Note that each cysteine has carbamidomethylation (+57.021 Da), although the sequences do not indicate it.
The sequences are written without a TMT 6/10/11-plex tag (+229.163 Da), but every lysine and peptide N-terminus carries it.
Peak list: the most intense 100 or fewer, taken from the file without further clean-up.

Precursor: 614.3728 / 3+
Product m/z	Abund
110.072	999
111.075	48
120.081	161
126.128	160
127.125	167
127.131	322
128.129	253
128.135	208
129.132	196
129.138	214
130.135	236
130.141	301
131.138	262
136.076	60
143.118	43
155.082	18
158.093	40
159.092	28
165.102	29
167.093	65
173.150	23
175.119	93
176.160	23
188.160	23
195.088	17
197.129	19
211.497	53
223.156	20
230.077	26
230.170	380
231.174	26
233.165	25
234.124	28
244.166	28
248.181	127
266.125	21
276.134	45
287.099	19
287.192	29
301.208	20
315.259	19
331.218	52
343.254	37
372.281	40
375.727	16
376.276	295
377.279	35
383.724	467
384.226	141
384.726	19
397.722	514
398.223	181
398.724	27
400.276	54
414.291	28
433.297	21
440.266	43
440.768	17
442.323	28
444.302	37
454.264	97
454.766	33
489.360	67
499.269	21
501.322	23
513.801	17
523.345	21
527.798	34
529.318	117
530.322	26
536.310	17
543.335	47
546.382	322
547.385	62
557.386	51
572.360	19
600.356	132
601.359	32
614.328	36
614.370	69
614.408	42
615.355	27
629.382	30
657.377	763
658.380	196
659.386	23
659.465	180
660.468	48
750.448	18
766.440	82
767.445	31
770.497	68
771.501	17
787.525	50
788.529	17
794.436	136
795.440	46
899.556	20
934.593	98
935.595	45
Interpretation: GIEAGHIFQLGLK
Posterior probability: 99%
Modified residues: only the fixed ones
Chemical formula: C80[13C]8H143N19[15N]2O21
Calculated mass: 1840.0976 Da
Explained intensity: 80%
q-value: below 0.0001
Neutral mass: 1840.097 Da
Peak labels: y1 = 376.28; y2 = 489.36; y3 = 546.38; y4 = 659.47; y5 = 787.53; y6 = 934.59; b1 = 287.19; b2 = 400.28; b3 = 529.32; b4 = 600.36; b5 = 657.38; b6 = 794.44; b6^2 = 397.72; b7^2 = 454.26; b8^2 = 527.80; y5-NH3 = 770.50; a2 = 372.28; a3 = 501.32; a4 = 572.36; a5 = 629.38; a6 = 766.44; parent^3 = 614.37; int. GH-CO = 167.09; int. GH = 195.09; int. AGH = 266.13; int. FQ = 276.13; imm. H = 110.07; imm. F = 120.08; cleaved tag = 230.17; reporter = 126.13; reporter = 127.13; reporter = 127.13; reporter = 128.13; reporter = 128.14; reporter = 129.13; reporter = 129.14; reporter = 130.14; reporter = 130.14; reporter = 131.14; imm. H M+1 = 111.08; cleaved tag M+1 = 231.17; y1 M+1 = 377.28; b6^2 M+1 = 398.22; b6^2 M+2 = 398.72; b7^2 M+1 = 454.77; b3 M+1 = 530.32; y3 M+1 = 547.39; b4 M+1 = 601.36; b5 M+1 = 658.38; b5 M+2 = 659.39; y4 M+1 = 660.47; a6 M+1 = 767.45; y5-NH3 M+1 = 771.50; y5 M+1 = 788.53; b6 M+1 = 795.44; y6 M+1 = 935.60

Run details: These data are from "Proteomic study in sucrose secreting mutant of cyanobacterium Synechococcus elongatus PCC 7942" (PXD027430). The sample was taken from Synechococcus elongatus PCC 7942 = FACHB-805. The sample: strain: PCC 7942. The peptides result from digestion with trypsin. Mass spectrometer used: Q Exactive HF.